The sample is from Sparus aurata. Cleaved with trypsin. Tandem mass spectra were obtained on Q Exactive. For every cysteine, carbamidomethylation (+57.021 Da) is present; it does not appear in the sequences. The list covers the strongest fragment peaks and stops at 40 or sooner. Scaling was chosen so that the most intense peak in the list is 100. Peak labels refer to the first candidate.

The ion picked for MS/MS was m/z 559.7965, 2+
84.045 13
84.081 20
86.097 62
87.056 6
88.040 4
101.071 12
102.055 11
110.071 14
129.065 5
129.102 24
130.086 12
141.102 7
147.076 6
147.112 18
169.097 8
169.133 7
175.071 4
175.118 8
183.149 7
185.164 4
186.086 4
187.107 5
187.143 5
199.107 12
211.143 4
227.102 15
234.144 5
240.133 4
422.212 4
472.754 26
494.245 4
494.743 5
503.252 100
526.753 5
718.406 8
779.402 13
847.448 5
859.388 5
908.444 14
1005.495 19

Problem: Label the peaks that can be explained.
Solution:
- 147.112: y(1) +K
- 779.402: y(6)
- 908.444: y(7) +E
- 1005.495: y(8) +P
- 211.143: b(2) +IP
- 503.252: b(4) +EY
- 129.102: y(1)-H2O
- 130.086: y(1)-NH3
- 494.245: y(8)-H2O++
- 494.743: y(8)-NH3++
- 183.149: a(2)
- 199.107: internal PE-CO
- 227.102: internal PE
- 84.045: imm(E-H2O)
- 84.081: imm(K-NH3)
- 86.097: imm(L/I)
- 102.055: imm(E)

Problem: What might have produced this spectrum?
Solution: IPEYRPSEK [almost certain]

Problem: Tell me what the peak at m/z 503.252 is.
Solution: Peak m/z 503.252 -> b(4): the first 4 residues (IPEY), charge 1+.

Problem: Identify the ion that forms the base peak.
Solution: At m/z 503.252: b(4), corresponding to the first 4 residues (IPEY), charge 1+.

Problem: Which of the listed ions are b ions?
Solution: b2 and b4.